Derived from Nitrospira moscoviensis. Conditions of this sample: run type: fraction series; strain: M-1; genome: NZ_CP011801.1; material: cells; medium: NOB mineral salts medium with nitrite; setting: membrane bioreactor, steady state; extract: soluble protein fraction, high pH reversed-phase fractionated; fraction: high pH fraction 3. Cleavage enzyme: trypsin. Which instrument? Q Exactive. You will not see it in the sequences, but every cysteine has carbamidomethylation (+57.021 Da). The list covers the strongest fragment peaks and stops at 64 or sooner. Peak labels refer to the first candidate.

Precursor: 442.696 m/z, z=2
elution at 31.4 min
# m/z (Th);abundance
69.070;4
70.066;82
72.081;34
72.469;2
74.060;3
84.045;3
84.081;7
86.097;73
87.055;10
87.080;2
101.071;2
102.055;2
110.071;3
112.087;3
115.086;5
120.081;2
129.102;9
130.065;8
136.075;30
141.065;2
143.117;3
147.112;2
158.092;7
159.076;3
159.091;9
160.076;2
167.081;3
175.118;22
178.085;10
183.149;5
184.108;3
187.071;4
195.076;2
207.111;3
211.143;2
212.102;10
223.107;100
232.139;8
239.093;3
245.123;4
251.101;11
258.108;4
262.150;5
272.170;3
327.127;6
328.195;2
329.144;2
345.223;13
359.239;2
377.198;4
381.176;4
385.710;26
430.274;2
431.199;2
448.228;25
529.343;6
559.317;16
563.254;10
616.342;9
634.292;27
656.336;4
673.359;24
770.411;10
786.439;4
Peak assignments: 112.087 R-NH3 immonium | 136.075 Y immonium | 158.092 y1-NH3 | 159.091 W immonium | 175.118 y1 | 223.107 a2 | 245.123 y2-NH3 | 251.101 b2 | 262.150 y2 | 431.199 y3-NH3 | 448.228 y3 | 563.254 y4 | 634.292 y5
Candidate sequences:
  SYADWSR - secure
Mods: none
Elemental formula: C39H53N11O13
Share of listed intensity explained: 36%
Bonds covered: 5 of 6
Organism: Nitrospira moscoviensis
Neutral mass: 883.377 Da
Residues whose order the peaks leave open: S1-Y2
Likely interfering peptide: IPNDVLGR (2+, m/z 442.25): 211.143 b2 | 232.139 y2 | 345.223 y3 | 559.317 y5 | 673.359 y6 | 770.411 y7